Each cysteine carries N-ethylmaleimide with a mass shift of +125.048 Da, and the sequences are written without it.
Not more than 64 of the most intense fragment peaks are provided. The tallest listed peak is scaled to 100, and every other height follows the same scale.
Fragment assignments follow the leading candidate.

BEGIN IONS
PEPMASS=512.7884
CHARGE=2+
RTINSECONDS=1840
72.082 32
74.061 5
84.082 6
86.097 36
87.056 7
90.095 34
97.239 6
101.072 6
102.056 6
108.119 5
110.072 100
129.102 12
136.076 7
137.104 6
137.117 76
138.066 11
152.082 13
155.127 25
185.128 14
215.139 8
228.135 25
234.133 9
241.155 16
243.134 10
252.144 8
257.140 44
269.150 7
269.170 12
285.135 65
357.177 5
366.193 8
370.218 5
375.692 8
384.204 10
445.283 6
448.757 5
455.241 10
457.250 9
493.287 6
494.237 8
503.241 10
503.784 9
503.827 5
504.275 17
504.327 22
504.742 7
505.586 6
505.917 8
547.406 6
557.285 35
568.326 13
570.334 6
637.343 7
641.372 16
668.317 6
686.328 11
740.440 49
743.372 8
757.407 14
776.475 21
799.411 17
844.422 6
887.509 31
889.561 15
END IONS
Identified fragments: y1 at 155.127, y2 at 269.170, y3 at 370.218, y4 at 457.250, y5 at 570.334, y6 at 641.372, y7 at 740.440, y8 at 887.509, b2 at 285.135, b3 at 384.204, b4 at 455.241, b5 at 568.326, y1-H2O at 137.117, y2-NH3 at 252.144, b3-H2O at 366.193, b6-H2O at 637.343, a2 at 257.140, prec-H2O^2 at 503.784, prec-NH3^2 at 504.275, internal AL at 185.128, Imm-V at 72.082, Imm-T at 74.061, Imm-L/I at 86.097, Imm-N at 87.056, Imm-H at 110.072
Interpretation: HFVALSTNK(+8.01)
Posterior probability: 0.99
Modifications: a heavy SILAC label on K9
Elemental formula: C40[13C]6H73N11[15N]2O13
Precursor mass error: +2.9 ppm
Explained intensity: 59%
Residues whose order the peaks leave open: none

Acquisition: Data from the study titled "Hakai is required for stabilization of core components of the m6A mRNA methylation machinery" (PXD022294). The sample is from Drosophila melanogaster. Recorded for this sample: strain: S2R+; material: cells; silac mix: Hakai knockdown (heavy) vs lacZ control knockdown (light), forward. Protein cleavage by trypsin. Fragmentation by HCD; spectra measured on Q Exactive Plus.